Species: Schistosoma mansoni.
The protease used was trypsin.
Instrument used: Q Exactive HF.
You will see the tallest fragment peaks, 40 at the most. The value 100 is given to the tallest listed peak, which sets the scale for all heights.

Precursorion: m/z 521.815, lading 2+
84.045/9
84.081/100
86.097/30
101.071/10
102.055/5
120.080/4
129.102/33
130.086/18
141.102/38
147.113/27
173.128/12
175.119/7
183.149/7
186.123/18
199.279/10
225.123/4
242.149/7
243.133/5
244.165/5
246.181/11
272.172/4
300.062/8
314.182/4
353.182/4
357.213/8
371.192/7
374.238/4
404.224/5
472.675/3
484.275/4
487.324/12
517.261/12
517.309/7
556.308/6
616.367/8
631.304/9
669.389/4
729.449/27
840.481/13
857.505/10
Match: (+57.02)-KQLEIQVK
Est. probability: 0.90
Other possibilities: n/a
Modifications: carbamidomethylation on the N-terminus; Calculated monoisotopic mass: 1041.6182 Da; Bond coverage: 7 of 7; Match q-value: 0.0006; Neutral mass: 1041.615 Da; Stretches of unproven order: none
Interpreted peaks: 84.081 imm(K-NH3); 129.102 y1-H2O; 86.097 imm(L/I); 729.449 y6; 147.113 y1; 186.123 b1; 130.086 y1-NH3; 840.481 y7-NH3; 487.324 y4; 246.181 y2; 101.071 imm(Q); 857.505 y7; 84.045 imm(E-H2O); 616.367 y5; 357.213 y3-NH3; 371.192 int. QLE; 556.308 b4; 102.055 imm(E); 244.165 y4^2+; 353.182 int. QLE-H2O; 314.182 b2; 374.238 y3; 484.275 int. QLEI; 669.389 b5